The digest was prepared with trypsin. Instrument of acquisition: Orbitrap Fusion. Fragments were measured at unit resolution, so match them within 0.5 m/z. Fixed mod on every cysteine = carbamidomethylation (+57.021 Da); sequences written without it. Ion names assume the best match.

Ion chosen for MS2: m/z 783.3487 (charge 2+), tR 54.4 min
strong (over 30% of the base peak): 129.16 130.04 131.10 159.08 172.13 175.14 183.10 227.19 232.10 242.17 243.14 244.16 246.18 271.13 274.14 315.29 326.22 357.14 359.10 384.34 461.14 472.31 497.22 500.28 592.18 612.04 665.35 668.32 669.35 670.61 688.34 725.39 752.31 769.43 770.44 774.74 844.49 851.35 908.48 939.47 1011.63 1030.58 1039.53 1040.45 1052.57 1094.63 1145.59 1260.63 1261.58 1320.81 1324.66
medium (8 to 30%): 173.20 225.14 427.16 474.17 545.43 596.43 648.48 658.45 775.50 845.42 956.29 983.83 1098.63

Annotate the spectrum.
175.14 = y1, 242.17 = b2, 752.31 = y6, 159.08 = immonium W, 908.48 = y8, 472.31 = b4, 774.74 = parent-H2O^2+, 1324.66 = y11, 1094.63 = y9, 665.35 = y5, 357.14 = b3, 1145.59 = b10, 851.35 = y7, 658.45 = b5, 225.14 = b2-NH3, 596.43 = y10-H2O^2+

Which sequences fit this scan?
IQDDWGVSDEVM(+15.99)R
ID confidence: very high, 99%

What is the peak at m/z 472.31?
m/z 472.31 is assigned as b4, that is, the first 4 residues (IQDD), charge 1+.

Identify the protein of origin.
Aspartyl/glutamyl-tRNA(Asn/Gln) amidotransferase subunit B (gatB, A0QUX1), residues 332 to 344.

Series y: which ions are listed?
y1, y5, y6, y7, y8, y9 and y11.